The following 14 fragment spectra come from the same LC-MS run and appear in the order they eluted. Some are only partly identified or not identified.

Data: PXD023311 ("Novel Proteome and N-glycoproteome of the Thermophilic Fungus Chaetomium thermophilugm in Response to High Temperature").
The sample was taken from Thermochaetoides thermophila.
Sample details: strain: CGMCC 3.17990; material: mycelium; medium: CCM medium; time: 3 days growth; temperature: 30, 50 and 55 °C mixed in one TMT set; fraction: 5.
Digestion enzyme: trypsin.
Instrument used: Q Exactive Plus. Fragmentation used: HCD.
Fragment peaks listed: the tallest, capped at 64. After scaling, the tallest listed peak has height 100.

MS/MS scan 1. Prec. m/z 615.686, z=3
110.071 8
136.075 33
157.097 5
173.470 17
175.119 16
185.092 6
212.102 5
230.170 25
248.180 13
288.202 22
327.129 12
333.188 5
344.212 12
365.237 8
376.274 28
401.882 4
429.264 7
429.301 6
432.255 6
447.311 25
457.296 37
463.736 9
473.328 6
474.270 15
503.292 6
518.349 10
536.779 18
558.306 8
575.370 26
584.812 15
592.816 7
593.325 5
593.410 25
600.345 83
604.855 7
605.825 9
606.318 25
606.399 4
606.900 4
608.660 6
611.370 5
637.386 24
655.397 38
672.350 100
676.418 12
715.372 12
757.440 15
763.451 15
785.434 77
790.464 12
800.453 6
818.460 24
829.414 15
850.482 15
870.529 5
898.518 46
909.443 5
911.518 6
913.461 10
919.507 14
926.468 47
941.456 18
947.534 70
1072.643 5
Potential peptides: {"[+229.1629]-GAAQ[+0.9840]NIIPSSTGAAK[+229.1629]": "fair", "[+229.1629]-GAAQN[+0.9840]IIPSSTGAAK[+229.1629]": "speculative"}
The site of the modification is ambiguous.
Organism: Chaetomium thermophilum
Precursor neutral mass: 1844.036 Da
Assigned peaks, assuming the first: cleaved tag 230.170; y1 376.274; b3 429.264; y2-H2O 429.301; y2 447.311; y8++ 474.270; y3 518.349; b4 558.306; y4 575.370; b5 672.350; y5 676.418; a6 757.440; y6 763.451; b6 785.434; y7 850.482; a7 870.529; b7 898.518; y8 947.534

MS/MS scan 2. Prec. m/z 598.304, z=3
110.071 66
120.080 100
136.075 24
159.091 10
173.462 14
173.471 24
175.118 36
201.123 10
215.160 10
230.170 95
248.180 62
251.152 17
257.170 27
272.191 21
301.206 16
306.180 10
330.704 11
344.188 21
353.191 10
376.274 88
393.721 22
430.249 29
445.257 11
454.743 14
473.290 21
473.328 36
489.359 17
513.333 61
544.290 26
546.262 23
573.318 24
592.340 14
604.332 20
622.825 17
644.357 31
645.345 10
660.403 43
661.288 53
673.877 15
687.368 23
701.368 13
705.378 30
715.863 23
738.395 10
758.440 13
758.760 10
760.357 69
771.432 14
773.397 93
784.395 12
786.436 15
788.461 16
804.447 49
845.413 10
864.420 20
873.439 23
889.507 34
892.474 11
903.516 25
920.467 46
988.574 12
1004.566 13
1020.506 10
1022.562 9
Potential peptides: {"[+229.1629]-NAGTAEFLVDQQN[+0.9840]R": "fair", "[+229.1629]-NAGTAEFLVDQ[+0.9840]QNR": "speculative", "[+229.1629]-NAGTAEFLVDQQ[+0.9840]NR": "speculative"}
The site of the modification is ambiguous.
Organism: Chaetomium thermophilum
Precursor neutral mass: 1791.890 Da
Assigned peaks, assuming the first: F immonium 120.080; y1 175.118; cleaved tag 230.170; y4 546.262; b4 573.318; b5 644.357; y5 661.288; y6 760.357; b6 773.397; y7 873.439; a7 892.474; b7 920.467; y8 1020.506

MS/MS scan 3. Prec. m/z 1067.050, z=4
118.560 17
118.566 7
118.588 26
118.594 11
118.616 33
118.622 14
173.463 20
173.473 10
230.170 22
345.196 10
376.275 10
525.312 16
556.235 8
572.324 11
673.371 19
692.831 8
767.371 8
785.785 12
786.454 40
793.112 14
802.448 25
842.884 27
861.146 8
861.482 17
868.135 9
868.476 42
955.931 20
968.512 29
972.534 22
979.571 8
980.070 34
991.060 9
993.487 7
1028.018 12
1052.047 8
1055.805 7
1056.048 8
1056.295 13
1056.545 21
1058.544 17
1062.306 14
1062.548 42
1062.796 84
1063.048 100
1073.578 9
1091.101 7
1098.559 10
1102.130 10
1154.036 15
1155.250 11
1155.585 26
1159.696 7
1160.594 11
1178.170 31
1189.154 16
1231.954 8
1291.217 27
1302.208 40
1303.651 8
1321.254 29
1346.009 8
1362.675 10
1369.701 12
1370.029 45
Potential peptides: {"[+229.1629]-DNLTLWTSSDNGEPEPVAEPSK[+229.1629]EEK[+229.1629]PAEEK[+229.1629] + a sodium ion in place of a proton (+21.982 Da) (site open)": "tentative"}
Precursor neutral mass: 4264.171 Da
Assigned peaks: cleaved tag 230.170; b1 345.196; y1 376.275; b3 572.324; b4 673.371; y15+++ 785.785; b5 786.454; y5 802.448; y17+++ 868.476; y20+++ 968.512; b6 972.534; y11++ 980.070; b7-NH3 1056.545; precursor-H2O++++ 1062.548; precursor-NH3++++ 1062.796; precursor-NH3++++ 13C 1063.048; b7 1073.578; y24+++ 1098.559; b25+++ 1155.250; b25+++ 13C 1155.585; y6 1159.696; y15++ 1178.170; y27+++ 1231.954; y17++ 1302.208; b10 1362.675

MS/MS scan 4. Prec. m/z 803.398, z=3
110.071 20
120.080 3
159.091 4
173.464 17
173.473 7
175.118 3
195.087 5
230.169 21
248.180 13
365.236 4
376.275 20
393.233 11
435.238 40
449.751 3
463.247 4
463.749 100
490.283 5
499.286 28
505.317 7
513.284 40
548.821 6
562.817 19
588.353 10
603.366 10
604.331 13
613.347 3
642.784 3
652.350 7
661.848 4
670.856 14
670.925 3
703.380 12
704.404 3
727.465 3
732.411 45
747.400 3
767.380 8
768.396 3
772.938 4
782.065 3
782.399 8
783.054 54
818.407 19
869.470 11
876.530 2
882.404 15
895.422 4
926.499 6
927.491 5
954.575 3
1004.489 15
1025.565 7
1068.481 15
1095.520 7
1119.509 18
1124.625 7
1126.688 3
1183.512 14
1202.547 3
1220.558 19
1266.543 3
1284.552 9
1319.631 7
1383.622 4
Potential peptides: {"[+229.1629]-YPIEHGVVTN[+0.9840]WDDM[+15.9949]EK[+229.1629]": "firm"}
Chemical formula: C102[13C]8H164N22[15N]2O34S
Bond coverage: 15 of 15
Organism: Chaetomium thermophilum
Precursor neutral mass: 2407.172 Da
Residues the ladder does not order: none
Assigned peaks: H immonium 110.071; W immonium 159.091; internal HG 195.087; cleaved tag 230.169; a1 365.236; y1 376.275; b1 393.233; b5++ 435.238; b6++ 463.749; b2 490.283; y2 505.317; b7++ 513.284; b8++ 562.817; y3-CH4SO 588.353; b3 603.366; b9-H2O++ 604.331; b9++ 613.347; y8++ 642.784; y3 652.350; b10-H2O++ 661.848; b10++ 670.856; y4-CH4SO 703.380; b4 732.411; y4 767.380; precursor-CH4SO+++ 782.065; y5-CH4SO 818.407; b5 869.470; y5 882.404; b6 926.499; y6-CH4SO 1004.489; b7 1025.565; y6 1068.481; y7-CH4SO 1119.509; b8 1124.625; y7 1183.512; y8-CH4SO 1220.558; y8-H2O 1266.543; y8 1284.552; y9-CH4SO 1319.631; y9 1383.622

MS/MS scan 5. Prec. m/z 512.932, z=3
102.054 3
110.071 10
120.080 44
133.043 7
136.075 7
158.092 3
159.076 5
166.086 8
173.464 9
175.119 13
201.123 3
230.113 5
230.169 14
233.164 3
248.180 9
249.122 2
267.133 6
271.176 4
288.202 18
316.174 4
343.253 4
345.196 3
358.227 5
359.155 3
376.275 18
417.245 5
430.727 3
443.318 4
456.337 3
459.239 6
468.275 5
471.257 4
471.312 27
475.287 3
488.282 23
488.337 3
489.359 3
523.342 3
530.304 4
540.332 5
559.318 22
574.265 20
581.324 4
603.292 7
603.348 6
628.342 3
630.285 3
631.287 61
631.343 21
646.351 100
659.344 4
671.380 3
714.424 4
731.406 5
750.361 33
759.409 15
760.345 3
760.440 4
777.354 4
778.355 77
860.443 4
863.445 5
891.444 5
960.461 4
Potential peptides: {"[+229.1629]-DNN[+0.9840]GFISAAELR": "firm"}
Chemical formula: C63[13C]4H106N17[15N]O23
Bond coverage: 11 of 11
Organism: Chaetomium thermophilum
Precursor neutral mass: 1535.774 Da
Residues the ladder does not order: none
Assigned peaks: E immonium 102.054; F immonium 120.080; y1-NH3 158.092; internal SA 159.076; y1 175.119; internal IS 201.123; internal SAA 230.113; cleaved tag 230.169; y2-NH3 271.176; y2 288.202; b1 345.196; internal SAAE 359.155; y3 417.245; b2 459.239; y4-NH3 471.257; y4 488.282; y5 559.318; b3 574.265; a4 603.292; y6-H2O 628.342; b4 631.287; y6 646.351; a5 750.361; b5-H2O 760.345; b5 778.355; a6 863.445; b6 891.444; b7-H2O 960.461

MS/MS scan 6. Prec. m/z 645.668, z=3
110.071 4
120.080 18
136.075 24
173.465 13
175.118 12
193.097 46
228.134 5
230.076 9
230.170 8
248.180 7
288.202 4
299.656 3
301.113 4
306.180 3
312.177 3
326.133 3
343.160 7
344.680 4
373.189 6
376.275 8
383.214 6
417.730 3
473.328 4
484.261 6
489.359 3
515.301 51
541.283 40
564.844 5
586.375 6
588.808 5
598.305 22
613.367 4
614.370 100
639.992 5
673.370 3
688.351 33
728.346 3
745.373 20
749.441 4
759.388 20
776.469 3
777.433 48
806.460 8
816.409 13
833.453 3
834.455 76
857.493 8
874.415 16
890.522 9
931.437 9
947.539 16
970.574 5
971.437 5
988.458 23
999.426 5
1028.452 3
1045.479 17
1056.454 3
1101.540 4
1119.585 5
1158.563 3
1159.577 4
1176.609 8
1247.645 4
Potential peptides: {"[+229.1629]-LGDVYIND[+57.0215]AFGTAHR": "tentative"}
Precursor neutral mass: 1933.982 Da
Assigned peaks: H immonium 110.071; F immonium 120.080; Y immonium 136.075; y1 175.118; internal IN 228.134; cleaved tag 230.170; y2 312.177; y6++ 344.680; y3 383.214; y4 484.261; b3 515.301; y5 541.283; a4 586.375; b4 614.370; precursor-NH3+++ 639.992; y6 688.351; a5 749.441; y7 759.388; b5 777.433; b6 890.522; y8 931.437; y9-NH3 1028.452; y9 1045.479; y10 1158.563; b8-NH3 1159.577; b8 1176.609; b9 1247.645

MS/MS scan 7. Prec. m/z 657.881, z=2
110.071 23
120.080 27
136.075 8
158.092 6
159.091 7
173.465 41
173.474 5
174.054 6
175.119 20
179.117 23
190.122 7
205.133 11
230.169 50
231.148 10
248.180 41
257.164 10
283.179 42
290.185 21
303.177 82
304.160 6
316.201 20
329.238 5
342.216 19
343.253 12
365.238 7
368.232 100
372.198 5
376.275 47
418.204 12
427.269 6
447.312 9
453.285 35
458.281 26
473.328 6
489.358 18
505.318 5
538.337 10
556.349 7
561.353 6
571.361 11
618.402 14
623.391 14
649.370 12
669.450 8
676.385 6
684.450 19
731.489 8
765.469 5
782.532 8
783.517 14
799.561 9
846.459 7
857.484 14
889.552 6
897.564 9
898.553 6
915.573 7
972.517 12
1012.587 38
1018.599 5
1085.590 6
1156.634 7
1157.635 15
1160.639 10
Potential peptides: {"[+229.1629]-LDILVNN[+0.9840]AGR": "firm"}
Chemical formula: C54[13C]4H100N15[15N]O18
Bond coverage: 8 of 9
Organism: Chaetomium thermophilum
Precursor neutral mass: 1313.747 Da
Residues the ladder does not order: A8-G9
Assigned peaks: y1-NH3 158.092; y1 175.119; cleaved tag 230.169; y3 303.177; b1 343.253; y4 418.204; b2 458.281; b3 571.361; precursor-NH3++ 649.370; b4 684.450; b5 783.517; y8 857.484; b6 897.564; y9 972.517; b7 1012.587

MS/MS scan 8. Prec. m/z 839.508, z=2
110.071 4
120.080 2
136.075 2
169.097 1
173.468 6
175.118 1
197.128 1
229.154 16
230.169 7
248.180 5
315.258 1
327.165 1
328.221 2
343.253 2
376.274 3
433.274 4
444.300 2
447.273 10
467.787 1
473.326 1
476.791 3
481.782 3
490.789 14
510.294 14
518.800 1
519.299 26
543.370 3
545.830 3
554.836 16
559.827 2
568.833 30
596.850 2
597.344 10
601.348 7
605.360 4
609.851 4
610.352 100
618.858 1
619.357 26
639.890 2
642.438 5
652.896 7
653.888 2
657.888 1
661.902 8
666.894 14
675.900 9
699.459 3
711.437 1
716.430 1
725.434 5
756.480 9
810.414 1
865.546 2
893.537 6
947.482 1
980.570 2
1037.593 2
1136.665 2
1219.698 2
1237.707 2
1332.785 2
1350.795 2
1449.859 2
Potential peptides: {"[+229.1629]-ITVVGGHSGVTIVPL": "firm"}
Chemical formula: C74[13C]4H133N18[15N]O21
Bond coverage: 13 of 14
Organism: Chaetomium thermophilum
Precursor neutral mass: 1677.001 Da
Residues the ladder does not order: P14-L15
Assigned peaks: H immonium 110.071; internal VP 197.128; y2 229.154; cleaved tag 230.169; a1 315.258; y3 328.221; b1 343.253; b2 444.300; b7++ 447.273; b8-H2O++ 481.782; b8++ 490.789; b9-H2O++ 510.294; b9++ 519.299; b3 543.370; b10-H2O++ 559.827; b10++ 568.833; b11-H2O++ 610.352; b11++ 619.357; b4 642.438; b12-H2O++ 666.894; b12++ 675.900; b5 699.459; b13-H2O++ 716.430; b13++ 725.434; b6 756.480; a7 865.546; b7 893.537; b8 980.570; b9 1037.593; b10 1136.665; b11-H2O 1219.698; b11 1237.707; b12-H2O 1332.785; b12 1350.795; b13 1449.859

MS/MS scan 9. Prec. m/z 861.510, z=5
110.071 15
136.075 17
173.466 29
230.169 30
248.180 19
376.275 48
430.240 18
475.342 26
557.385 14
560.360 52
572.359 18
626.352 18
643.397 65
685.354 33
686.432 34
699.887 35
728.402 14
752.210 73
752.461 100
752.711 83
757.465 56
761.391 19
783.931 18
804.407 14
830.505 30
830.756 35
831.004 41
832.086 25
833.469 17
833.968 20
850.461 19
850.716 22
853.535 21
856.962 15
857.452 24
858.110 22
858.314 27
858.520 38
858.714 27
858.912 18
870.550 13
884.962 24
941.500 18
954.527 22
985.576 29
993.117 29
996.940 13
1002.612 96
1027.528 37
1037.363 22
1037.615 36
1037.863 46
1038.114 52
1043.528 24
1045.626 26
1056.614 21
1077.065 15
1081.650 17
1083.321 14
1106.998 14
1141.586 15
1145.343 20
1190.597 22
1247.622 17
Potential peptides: {"[+229.1629]-TLLEAIDAIEPPK[+229.1629]RPTDK[+229.1629]PLRLPLQD[+57.0215]VYK[+229.1629]": "speculative"}
Precursor neutral mass: 4302.514 Da
Assigned peaks: Y immonium 136.075; cleaved tag 230.169; y1 376.275; b3 557.385; b4 686.432; b5 757.465; precursor-NH3^5 858.110; precursor-NH3^5 13C 858.314; precursor-NH3^5 13C2 858.520; precursor-NH3^5 13C3 858.714; b6 870.550; b7 985.576; y12++ 993.117; y19+++ 1002.612; y20+++ 1045.626; b8 1056.614; y21+++ 1083.321; y22+++ 1106.998; y23+++ 1145.343

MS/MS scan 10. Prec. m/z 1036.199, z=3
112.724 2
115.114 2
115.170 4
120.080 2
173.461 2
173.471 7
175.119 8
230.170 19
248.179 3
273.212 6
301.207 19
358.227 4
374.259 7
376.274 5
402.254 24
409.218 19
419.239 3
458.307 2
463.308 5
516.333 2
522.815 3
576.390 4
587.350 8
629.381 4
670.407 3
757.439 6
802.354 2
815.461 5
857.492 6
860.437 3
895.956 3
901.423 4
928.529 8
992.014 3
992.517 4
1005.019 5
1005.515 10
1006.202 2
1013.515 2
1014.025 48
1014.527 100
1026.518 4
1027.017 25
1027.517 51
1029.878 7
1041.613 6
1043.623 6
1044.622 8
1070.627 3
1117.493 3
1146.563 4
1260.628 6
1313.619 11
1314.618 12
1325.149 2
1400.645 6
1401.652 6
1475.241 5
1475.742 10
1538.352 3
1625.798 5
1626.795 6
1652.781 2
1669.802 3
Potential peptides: {"[+229.1629]-EVVK[+229.1629]HEC[+57.0215]VEEAILC[+57.0215]DIDEAVIR + a sodium ion in place of a proton (+21.982 Da) (site open)": "tentative"}
Precursor neutral mass: 3105.575 Da
Assigned peaks: y1 175.119; cleaved tag 230.170; y4 458.307; y5 587.350; y7 815.461; b10++ 860.437; b11++ 895.956; b15++ 1146.563; b17++ 1260.628; b18++ 1325.149

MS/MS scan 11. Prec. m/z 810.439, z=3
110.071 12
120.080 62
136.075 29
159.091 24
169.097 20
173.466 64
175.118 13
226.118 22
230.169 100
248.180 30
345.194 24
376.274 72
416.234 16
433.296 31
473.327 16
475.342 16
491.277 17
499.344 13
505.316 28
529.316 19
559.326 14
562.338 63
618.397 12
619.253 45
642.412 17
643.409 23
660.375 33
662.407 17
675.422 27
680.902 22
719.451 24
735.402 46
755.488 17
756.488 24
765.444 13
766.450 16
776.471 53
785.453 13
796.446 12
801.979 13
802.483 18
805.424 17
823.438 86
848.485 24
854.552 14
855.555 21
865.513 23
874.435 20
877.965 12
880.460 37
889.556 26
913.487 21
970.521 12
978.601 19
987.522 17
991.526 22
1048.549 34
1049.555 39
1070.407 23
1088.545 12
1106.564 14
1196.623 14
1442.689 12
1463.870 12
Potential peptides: {"[+229.1629]-TDITYPAGFMDVITIE[+57.0215]K[+229.1629]": "fair"}
Precursor neutral mass: 2428.295 Da
Assigned peaks: F immonium 120.080; Y immonium 136.075; internal PAG 226.118; cleaved tag 230.169; y1 376.274; b3 559.326; y2 562.338; internal PAGFMD 619.253; b4 660.375; y3 675.422; y4 776.471; b5-H2O 805.424; b5 823.438; y5 889.556; b7 991.526; b8 1048.549; b8 13C 1049.555

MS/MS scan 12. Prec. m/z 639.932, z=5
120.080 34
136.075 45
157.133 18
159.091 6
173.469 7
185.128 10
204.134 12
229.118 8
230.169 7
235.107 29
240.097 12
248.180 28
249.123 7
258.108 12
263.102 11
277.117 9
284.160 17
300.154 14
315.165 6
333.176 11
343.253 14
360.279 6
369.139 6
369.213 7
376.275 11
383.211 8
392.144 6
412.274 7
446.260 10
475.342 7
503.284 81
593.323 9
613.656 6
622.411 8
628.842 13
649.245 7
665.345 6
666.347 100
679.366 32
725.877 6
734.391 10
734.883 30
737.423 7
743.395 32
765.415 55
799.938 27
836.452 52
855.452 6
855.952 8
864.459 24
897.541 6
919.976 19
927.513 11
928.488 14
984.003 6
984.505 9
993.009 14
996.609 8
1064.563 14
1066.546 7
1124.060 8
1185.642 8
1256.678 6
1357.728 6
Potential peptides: {"[+229.1629]-LC[+57.0215]YVALDFEQEIQTAAQSSH[+57.0215]LEK[+229.1629]": "tentative", "[+229.1629]-LC[+57.0215]YVALDFEQEIQTAAQSSHLE[+57.0215]K[+229.1629]": "speculative"}
The site of the modification is ambiguous.
Precursor neutral mass: 3194.624 Da
Assigned peaks, assuming the first: F immonium 120.080; Y immonium 136.075; internal AL-CO 157.133; internal AL 185.128; internal LD 229.118; cleaved tag 230.169; internal DF-CO 235.107; internal EQ-H2O 240.097; internal FE-CO 249.123; internal EQ 258.108; internal DF 263.102; internal FE 277.117; internal ALD 300.154; b1 343.253; y1 376.275; internal DFE 392.144; b2 503.284; y8++ 593.323; y9++ 628.842; b3 666.347; y10++ 679.366; y11-H2O++ 734.391; y11-NH3++ 734.883; a4 737.423; y11++ 743.395; b4 765.415; y12++ 799.938; b5 836.452; y13-H2O++ 855.452; y13-NH3++ 855.952; y13++ 864.459; y14-NH3++ 919.976; y14++ 928.488; y15-H2O++ 984.003; y15-H2O++ 13C 984.505; y15++ 993.009; b7 1064.563; y16++ 1066.546; y17++ 1124.060; y8 1185.642; y9 1256.678; y10 1357.728

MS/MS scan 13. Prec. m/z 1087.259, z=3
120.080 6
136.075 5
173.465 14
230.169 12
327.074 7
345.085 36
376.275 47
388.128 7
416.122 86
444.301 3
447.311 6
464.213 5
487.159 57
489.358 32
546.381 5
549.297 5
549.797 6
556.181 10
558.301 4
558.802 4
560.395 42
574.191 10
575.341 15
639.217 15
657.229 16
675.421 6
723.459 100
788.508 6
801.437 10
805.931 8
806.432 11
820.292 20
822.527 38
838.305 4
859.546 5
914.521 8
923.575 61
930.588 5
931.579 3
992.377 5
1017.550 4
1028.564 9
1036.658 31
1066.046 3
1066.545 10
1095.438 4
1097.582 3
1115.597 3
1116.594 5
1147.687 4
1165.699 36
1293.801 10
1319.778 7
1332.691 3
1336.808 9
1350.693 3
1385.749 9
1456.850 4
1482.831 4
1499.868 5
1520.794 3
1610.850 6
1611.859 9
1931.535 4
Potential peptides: {"[+229.1629]-TLMPELNSFSIGLP[+15.9949]GAPDNEAALEVAK[+229.1629] as its M+1 isotope": "fair"}
Precursor neutral mass: 3258.755 Da (M+1 peak)
Assigned peaks: F immonium 120.080; cleaved tag 230.169; y1 376.275; b2 444.301; y2 447.311; y3 546.381; b3 575.341; y4 675.421; y5 788.508; b5 801.437; y6 859.546; b6 914.521; y7 930.588; b7 1028.564; b8-H2O 1097.582; b8 1115.597; b8 13C 1116.594; y11 1385.749

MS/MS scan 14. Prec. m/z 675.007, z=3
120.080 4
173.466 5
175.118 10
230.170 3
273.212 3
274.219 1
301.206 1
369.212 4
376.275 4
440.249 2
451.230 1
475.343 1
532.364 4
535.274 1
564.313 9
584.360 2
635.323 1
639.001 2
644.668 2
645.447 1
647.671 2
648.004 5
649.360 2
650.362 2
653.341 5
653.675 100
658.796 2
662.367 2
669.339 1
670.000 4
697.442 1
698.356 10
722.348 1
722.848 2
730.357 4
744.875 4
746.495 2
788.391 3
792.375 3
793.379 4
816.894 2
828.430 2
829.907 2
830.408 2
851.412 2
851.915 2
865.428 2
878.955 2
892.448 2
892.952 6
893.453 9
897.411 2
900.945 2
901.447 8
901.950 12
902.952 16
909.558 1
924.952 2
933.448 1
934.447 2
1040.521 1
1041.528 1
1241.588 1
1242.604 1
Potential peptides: none found
Precursor neutral mass: 2021.999 Da